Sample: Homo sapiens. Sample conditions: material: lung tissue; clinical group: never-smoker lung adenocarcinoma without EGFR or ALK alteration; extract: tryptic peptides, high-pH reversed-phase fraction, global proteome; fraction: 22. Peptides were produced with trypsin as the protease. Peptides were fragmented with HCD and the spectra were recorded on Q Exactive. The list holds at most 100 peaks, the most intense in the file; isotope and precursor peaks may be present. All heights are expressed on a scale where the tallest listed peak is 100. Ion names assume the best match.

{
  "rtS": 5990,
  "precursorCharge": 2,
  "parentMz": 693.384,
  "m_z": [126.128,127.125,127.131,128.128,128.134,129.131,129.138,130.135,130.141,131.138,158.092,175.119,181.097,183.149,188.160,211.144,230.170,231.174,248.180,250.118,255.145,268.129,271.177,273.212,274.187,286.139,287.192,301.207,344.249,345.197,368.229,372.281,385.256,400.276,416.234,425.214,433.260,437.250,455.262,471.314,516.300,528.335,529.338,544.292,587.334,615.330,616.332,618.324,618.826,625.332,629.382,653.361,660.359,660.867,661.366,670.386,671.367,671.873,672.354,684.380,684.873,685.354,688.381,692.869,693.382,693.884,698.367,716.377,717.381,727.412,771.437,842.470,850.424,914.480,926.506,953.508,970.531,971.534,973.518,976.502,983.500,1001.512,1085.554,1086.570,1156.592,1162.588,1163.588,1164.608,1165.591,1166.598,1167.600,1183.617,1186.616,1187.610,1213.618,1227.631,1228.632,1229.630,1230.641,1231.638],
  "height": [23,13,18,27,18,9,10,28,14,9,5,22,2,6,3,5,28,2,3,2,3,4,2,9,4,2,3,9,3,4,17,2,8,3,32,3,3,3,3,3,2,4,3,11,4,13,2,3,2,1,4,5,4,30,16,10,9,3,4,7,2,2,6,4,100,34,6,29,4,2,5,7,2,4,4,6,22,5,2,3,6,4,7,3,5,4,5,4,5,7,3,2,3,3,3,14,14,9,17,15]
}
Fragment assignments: 693.38 = parent(2+); 693.88 = parent(2+) iso1; 416.23 = b2; 716.38 = b5; 230.17 = intact tag; 130.14 = reporter; 128.13 = reporter; 126.13 = reporter; 175.12 = y1; 970.53 = y9; 127.13 = reporter; 128.13 = reporter; 368.23 = y3-17; 130.14 = reporter; 615.33 = b4; 127.13 = reporter; 544.29 = b3; 670.39 = y6; 129.14 = reporter; 131.14 = reporter; 129.13 = reporter; 301.21 = b1; 273.21 = a1; 385.26 = y3; 842.47 = y8; 1085.55 = y10; 684.38 = parent-18(2+); 698.37 = b5-18; 183.15 = int. PI-28; 688.38 = a5; 983.50 = b8-18; 953.51 = y9-17; 971.53 = y9 iso1; 211.14 = int. PI; 158.09 = y1-17; 771.44 = y7; 653.36 = y6-17; 587.33 = a4; 1001.51 = b8; 914.48 = b7; 268.13 = int. PTS-18; 717.38 = b5 iso1; 455.26 = y4-17; 271.18 = y2-17; 516.30 = a3; 616.33 = b4 iso1; 684.87 = parent-17(2+); 286.14 = int. PTS; 231.17 = intact tag iso1; 973.52 = a8
Proposed peptide: [+229.1629]-ADQATPTSPIR, 0.99
Chemical formula: C56[13C]4H101N16[15N]O20; Calculated monoisotopic mass: 1384.7513 Da; Backbone bonds with an ion: 8 of 10; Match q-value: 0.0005; Source protein: Filamin-A (FLNA, P21333); Protein's organism: Homo sapiens